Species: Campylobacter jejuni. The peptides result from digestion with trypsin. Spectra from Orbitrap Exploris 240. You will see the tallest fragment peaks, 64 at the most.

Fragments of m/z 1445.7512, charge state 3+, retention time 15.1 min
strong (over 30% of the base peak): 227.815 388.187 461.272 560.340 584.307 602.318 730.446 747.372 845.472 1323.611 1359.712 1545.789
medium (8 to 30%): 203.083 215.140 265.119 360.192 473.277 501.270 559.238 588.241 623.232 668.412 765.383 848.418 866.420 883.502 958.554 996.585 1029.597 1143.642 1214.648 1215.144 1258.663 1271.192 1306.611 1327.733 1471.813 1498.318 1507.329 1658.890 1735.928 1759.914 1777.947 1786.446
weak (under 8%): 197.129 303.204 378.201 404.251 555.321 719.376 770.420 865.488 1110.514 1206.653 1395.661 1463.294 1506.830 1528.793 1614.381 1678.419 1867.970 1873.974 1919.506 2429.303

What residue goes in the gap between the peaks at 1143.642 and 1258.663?
The gap equals 115.021 and corresponds to aspartate (D), which has a residue mass of 115.027.

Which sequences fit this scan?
{"(-17.03)-QLYLTYTDENVATSVILGKQQLNTIWTDNAIDGLVGTGVK": "high, 99%"}

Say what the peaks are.
197.129 a2 | 215.140 int. LT | 265.119 int. TY | 303.204 y3 | 360.192 a3 | 378.201 int. YLT | 388.187 b3 | 404.251 y4 | 461.272 y5 | 473.277 a4 | 501.270 b4 | 560.340 y6 | 584.307 b5-H2O | 602.318 b5 | 730.446 y8 | 747.372 b6-H2O | 765.383 b6 | 845.472 y9 | 848.418 b7-H2O | 866.420 b7 | 958.554 y10 | 1029.597 y11 | 1110.514 b9 | 1143.642 y12 | 1214.648 y23++ | 1215.144 y23++ 13C | 1258.663 y13 | 1271.192 y24++ | 1323.611 b11 | 1327.733 y25++ | 1359.712 y14 | 1498.318 y29-NH3++ | 1506.830 y29++ | 1545.789 y15 | 1658.890 y16 | 1759.914 y17 | 1873.974 y18

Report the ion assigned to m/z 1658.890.
Ion y16 is the peak at m/z 1658.890: the last 16 residues (IWTDNAIDGLVGTGVK), charge 1+.

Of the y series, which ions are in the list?
y3, y4, y5, y6, y8, y9, y10, y11, y12, y13, y14, y15, y16, y17, y18, y23, y24, y25 and y29.

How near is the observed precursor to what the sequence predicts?
Calc. m/z 1445.7513, error -0.1 ppm.

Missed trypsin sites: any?
Yes: after K19 (1 in all).